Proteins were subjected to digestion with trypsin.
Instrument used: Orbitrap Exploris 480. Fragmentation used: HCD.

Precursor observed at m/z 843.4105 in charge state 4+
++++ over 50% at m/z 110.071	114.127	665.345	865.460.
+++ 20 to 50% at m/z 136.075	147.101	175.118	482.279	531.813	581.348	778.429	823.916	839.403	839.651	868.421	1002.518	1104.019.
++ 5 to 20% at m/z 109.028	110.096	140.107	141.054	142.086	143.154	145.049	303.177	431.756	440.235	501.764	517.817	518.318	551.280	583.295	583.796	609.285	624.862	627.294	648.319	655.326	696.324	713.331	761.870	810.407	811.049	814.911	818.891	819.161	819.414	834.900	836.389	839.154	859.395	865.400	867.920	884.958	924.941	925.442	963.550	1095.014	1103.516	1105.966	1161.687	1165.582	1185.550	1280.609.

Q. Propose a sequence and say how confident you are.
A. (tmtpro)-RQSSVTVVSQY(ph)DNLEDYHSLPQHQR (almost certain)

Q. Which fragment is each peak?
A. 110.071 (imm. H) | 136.075 (imm. Y) | 175.118 (y1) | 303.177 (y2) | 431.756 (b5^2) | 440.235 (y3) | 482.279 (b6^2) | 501.764 (y8^2) | 531.813 (b7^2) | 581.348 (b8^2) | 583.295 (y9^2) | 624.862 (b9^2) | 648.319 (y5-NH3) | 665.345 (y5) | 696.324 (y11-H2O^2) | 761.870 (y12^2) | 778.429 (y6) | 810.407 (b11^2) | 818.891 (y13^2) | 839.154 (prec-NH3^4) | 839.403 (prec-NH3^4+i) | 839.651 (prec-NH3^4+2i) | 865.460 (y7) | 867.920 (b12^2) | 924.941 (b13^2) | 925.442 (b13^2+i) | 963.550 (b6) | 1002.518 (y8) | 1095.014 (b16-NH3^2) | 1103.516 (b16^2) | 1104.019 (b16^2+i) | 1161.687 (b8) | 1165.582 (y9) | 1280.609 (y10)

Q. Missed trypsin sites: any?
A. Yes, 1; the enzyme did not cut after R1.

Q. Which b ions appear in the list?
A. b5, b6, b7, b8, b9, b11, b12, b13 and b16.